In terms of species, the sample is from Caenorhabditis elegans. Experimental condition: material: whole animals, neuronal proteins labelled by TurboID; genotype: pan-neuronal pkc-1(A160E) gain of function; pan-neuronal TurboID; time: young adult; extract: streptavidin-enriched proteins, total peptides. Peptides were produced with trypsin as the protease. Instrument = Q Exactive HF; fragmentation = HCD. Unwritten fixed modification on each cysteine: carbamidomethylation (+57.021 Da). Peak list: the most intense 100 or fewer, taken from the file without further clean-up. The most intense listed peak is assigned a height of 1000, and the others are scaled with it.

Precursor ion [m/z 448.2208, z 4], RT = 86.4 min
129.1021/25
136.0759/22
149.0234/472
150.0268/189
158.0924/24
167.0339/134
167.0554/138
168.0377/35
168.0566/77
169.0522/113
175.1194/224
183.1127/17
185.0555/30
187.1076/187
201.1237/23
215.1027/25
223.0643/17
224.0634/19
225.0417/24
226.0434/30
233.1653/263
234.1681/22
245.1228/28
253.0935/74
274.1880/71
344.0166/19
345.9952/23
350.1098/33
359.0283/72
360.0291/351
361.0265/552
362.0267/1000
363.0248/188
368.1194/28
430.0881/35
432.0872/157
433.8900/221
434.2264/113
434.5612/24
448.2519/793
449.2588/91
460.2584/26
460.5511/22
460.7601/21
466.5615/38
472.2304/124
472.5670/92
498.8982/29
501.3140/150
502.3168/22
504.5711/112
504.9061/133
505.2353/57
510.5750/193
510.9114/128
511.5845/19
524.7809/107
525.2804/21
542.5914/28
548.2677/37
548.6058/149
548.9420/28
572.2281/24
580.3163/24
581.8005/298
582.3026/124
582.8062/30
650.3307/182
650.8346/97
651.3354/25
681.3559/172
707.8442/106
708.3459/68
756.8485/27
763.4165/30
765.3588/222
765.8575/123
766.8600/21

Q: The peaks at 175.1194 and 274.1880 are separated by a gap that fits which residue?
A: Peak-to-peak difference 99.0686; matches valine (V), residue mass 99.0684.

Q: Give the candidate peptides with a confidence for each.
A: FIDDHNERFDNIVR [99%]

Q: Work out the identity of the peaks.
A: 581.8005: y9++, 233.1653: a2, 175.1194: y1, 765.3588: y12++, 433.8900: y10+++, 510.5750: y12+++, 650.3307: y10++, 501.3140: y4, 510.9114: y12+++ isotope, 472.2304: y11+++, 582.3026: y9++ isotope, 765.8575: y12++ isotope, 434.2264: y10+++ isotope, 524.7809: y8++, 707.8442: y11++, 650.8346: y10++ isotope, 472.5670: y11+++ isotope, 274.1880: y2, 708.3459: y11++ isotope, 548.2677: y13+++, 763.4165: y6, 582.8062: y9++ 2nd isotope, 368.1194: int. DDH, 756.8485: y12-NH3++, 460.2584: y7++, 651.3354: y10++ 2nd isotope, 434.5612: y10+++ 2nd isotope, 158.0924: y1-NH3, 502.3168: y4 isotope, 234.1681: a2 isotope, 525.2804: y8++ isotope, 460.7601: y7++ isotope

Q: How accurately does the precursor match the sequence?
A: The mass error is -0.1 ppm, as the calculated m/z is 448.2209.